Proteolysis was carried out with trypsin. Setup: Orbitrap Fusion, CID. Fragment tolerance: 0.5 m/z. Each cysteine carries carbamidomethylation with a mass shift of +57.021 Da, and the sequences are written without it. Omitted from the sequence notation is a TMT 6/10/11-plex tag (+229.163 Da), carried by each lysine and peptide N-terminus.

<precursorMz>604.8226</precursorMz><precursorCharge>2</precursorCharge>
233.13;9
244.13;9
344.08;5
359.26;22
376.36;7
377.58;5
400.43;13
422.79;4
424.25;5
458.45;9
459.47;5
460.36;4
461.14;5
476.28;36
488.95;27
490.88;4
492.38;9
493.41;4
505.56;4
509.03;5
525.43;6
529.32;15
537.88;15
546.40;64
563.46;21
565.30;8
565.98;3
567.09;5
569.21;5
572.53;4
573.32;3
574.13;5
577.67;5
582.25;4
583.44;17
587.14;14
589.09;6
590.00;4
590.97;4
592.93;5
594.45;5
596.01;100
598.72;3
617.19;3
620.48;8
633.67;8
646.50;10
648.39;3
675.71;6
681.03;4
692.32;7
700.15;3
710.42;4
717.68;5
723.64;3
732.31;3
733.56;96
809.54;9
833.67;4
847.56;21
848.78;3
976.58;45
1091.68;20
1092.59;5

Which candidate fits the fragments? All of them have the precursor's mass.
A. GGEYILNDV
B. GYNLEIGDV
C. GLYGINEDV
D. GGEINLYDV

C (GLYGINEDV). Matched b and y fragment ions: 6 for A, 3 for B, 12 for C and 6 for D.

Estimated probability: 99%
Peak assignments: y2 (233.13) | y4 (476.28) | y6 (646.50) | y7 (809.54) | b2 (400.43) | b3 (563.46) | b4 (620.48) | b5 (733.56) | b6 (847.56) | b7 (976.58) | b8 (1091.68) | p-H2O 2+ (596.01) | b8 isotope (1092.59)